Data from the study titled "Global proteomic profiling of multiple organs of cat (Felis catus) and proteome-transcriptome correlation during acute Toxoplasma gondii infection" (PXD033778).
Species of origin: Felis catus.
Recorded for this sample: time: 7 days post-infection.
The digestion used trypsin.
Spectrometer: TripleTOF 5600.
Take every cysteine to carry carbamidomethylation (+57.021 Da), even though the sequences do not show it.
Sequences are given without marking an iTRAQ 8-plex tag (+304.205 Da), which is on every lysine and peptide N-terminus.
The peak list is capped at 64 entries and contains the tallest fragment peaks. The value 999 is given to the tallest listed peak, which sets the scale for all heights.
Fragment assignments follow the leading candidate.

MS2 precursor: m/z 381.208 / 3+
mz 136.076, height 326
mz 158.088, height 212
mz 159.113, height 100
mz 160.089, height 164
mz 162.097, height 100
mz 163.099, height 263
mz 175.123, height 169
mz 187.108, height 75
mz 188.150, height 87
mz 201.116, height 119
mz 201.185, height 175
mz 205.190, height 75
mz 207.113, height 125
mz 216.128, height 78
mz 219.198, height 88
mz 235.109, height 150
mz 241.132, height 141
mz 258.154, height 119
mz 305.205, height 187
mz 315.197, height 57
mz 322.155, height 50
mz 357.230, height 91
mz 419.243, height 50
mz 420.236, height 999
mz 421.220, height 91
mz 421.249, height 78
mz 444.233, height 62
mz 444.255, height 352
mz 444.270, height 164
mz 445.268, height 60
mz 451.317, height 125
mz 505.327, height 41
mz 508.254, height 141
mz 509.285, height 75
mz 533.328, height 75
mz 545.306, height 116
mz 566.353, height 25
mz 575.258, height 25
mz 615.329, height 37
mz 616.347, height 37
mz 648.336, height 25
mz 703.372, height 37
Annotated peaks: 420.24 b1+, 444.26 y4-CH4SO+, 508.25 y4+, 258.15 y2-CH4SO+, 545.31 y5-CH4SO+, 421.22 y3+, 533.33 b2+, 322.16 y2+, 505.33 a2+
Ranked matches:
  DLTSVM[+15.9949]R (prob. 99%)
Chemical formula: C40[13C]7H84N13[15N]O16S | Theoretical neutral mass: 1140.6116 Da | Matched intensity: 36% | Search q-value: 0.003 | From protein: Spectrin beta chain (SPTBN1, A0ABI7VQT8) | Protein positions: 669-675 | Order not shown by the fragments: M6-R7